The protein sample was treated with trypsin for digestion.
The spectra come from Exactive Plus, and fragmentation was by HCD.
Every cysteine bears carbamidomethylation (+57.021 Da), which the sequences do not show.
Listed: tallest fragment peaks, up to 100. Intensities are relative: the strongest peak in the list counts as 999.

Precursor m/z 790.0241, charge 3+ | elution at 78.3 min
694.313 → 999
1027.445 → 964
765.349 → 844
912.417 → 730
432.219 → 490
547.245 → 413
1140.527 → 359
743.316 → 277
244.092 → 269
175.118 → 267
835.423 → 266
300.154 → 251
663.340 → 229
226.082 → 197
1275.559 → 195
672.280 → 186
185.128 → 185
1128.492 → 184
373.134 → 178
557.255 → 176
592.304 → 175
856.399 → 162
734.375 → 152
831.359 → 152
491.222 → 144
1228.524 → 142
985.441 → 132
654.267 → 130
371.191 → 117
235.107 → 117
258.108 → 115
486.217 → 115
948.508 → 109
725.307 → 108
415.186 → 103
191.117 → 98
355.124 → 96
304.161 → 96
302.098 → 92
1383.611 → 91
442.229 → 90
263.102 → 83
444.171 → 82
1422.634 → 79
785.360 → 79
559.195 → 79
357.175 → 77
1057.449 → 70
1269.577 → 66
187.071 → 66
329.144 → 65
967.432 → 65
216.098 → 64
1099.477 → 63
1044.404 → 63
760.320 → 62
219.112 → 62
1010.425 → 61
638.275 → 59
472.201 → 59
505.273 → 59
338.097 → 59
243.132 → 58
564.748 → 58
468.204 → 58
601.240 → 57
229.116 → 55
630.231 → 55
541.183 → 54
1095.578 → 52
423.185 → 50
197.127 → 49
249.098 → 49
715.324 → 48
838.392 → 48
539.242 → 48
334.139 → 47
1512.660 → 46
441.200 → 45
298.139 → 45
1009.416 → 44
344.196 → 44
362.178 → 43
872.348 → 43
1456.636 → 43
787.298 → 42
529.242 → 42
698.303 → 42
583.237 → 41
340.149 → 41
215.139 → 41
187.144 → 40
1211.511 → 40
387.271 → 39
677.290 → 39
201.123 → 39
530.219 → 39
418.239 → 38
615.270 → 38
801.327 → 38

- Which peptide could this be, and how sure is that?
  LADAADDALENELDFAFDQER, confident

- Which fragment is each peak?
  - y1, 175.118
- y2, 304.161
- y3, 432.219
- y4, 547.245
- y5, 694.313
- y6, 765.349
- y7, 912.417
- y8, 1027.445
- y9, 1140.527
- y10, 1269.577
- y11, 1383.611
- y12, 1512.660
- b2, 185.128
- b3, 300.154
- b4, 371.191
- b5, 442.229
- b6, 557.255
- b7, 672.280
- b8, 743.316
- b9, 856.399
- b10, 985.441
- b11, 1099.477
- b12, 1228.524
- b14, 1456.636
- y4-NH3, 530.219
- y5-NH3, 677.290
- y8-NH3, 1010.425
- b6-H2O, 539.242
- b7-H2O, 654.267
- b8-H2O, 725.307
- b9-H2O, 838.392
- b10-H2O, 967.432
- b12-NH3, 1211.511
- a8, 715.324
- AD internal, 187.071
- FA-CO internal, 191.117
- LD-CO internal, 201.123
- LE-CO internal, 215.139
- EN-CO internal, 216.098
- FA internal, 219.112
- EN-H2O internal, 226.082
- LD internal, 229.116
- DF-CO internal, 235.107
- LE internal, 243.132
- EN internal, 244.092
- QE internal, 258.108
- DF internal, 263.102
- ADD internal, 302.098
- ADAA internal, 329.144
- DFA internal, 334.139
- ENE-H2O internal, 355.124
- LEN internal, 357.175
- ENE internal, 373.134
- NELD internal, 472.201
- LENE internal, 486.217